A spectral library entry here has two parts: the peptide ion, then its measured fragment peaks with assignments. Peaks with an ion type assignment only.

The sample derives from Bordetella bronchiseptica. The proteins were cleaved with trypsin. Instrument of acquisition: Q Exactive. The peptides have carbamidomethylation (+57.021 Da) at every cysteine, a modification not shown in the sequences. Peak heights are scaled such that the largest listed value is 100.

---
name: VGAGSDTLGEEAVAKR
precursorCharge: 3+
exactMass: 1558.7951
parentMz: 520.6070
MZ: [102.056,129.103,157.097,158.093,175.119,374.251,473.318,544.359,673.398,802.441,859.461,972.552]
RelativeIntensity: [31,83,77,17,85,22,15,25,27,15,100,22]
assignment: ["E immonium","a2+","b2+","y1-NH3+","y1+","y3+","y4+","y5+","y6+","y7+","y8+","y9+"]
Match confidence: near certain

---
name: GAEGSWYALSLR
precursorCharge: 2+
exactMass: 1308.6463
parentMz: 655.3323
MZ: [101.072,102.056,129.066,136.076,158.093,159.079,159.092,169.061,173.129,175.120,185.129,187.072,201.088,201.124,258.110,271.177,272.161,274.121,288.205,358.207,375.237,488.321,559.359,722.422,908.501,995.544,1052.559]
RelativeIntensity: [100,84,68,37,10,9,52,13,24,83,19,18,13,19,17,9,8,9,13,9,37,33,94,93,65,34,63]
assignment: ["a2+","E immonium","b2+","Y immonium","y1-NH3+","internal EG-CO","W immonium","internal EG-H2O","internal LS-CO","y1+","internal AL","internal EG","internal AE","internal LS","b3+","y2-NH3+","internal ALS","internal SW","y2+","y3-NH3+","y3+","y4+","y5+","y6+","y7+","y8+","y9+"]
Match confidence: near certain

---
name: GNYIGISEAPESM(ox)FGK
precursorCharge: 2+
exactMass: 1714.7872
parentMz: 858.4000
MZ: [120.081,129.102,130.086,136.076,143.118,147.113,155.045,169.098,171.113,172.072,199.107,201.124,204.135,217.082,227.103,307.140,317.124,335.135,351.202,434.240,448.220,461.167,488.212,498.237,505.244,521.274,585.268,747.369,811.366,882.400,947.450,1011.438,1034.475,1098.482,1268.582]
RelativeIntensity: [18,23,5,100,5,10,9,5,5,53,4,6,10,5,5,16,4,57,8,6,5,5,12,6,8,7,10,29,39,16,4,6,13,28,16]
assignment: ["F immonium","y1-H2O+","y1-NH3+","Y immonium","internal IG-CO","y1+","b2-NH3+","internal AP","internal IG","b2+","internal PE-CO","internal IS","y2+","internal SE","internal PE","a3+","b3-H2O+","b3+","y3+","y4-CH4SO+","b4+","internal PESM(ox)","b5-NH3+","y4+","b5+","y5-CH4SO+","y5+","y7-CH4SO+","y7+","y8+","y9-CH4SO+","y9+","y10-CH4SO+","y10+","y12+"]
Match confidence: near certain

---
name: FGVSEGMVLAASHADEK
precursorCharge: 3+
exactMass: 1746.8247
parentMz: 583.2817
MZ: [102.055,104.053,110.072,120.081,129.102,130.086,147.112,157.097,177.102,185.129,185.165,187.071,187.108,189.069,189.087,205.097,209.103,213.159,217.081,256.165,258.144,274.103,276.154,288.138,296.135,367.169,599.279,686.313,757.346,828.385,941.468,1040.535]
RelativeIntensity: [4,7,16,100,24,6,8,5,10,4,7,5,6,6,7,27,4,5,4,6,9,18,5,6,4,5,7,7,11,17,18,8]
assignment: ["E immonium","M immonium","H immonium","F immonium","y1-H2O+","y1-NH3+","y1+","internal GV","a2+","internal LA","internal VL-CO","internal EG","internal VS","internal GM","internal SE-CO","b2+","internal HA","internal VL","internal SE","internal LAA","y2-H2O+","internal SEG","y2+","internal GMV","internal ASH","internal AASH","y5+","y6+","y7+","y8+","y9+","y10+"]
Match confidence: near certain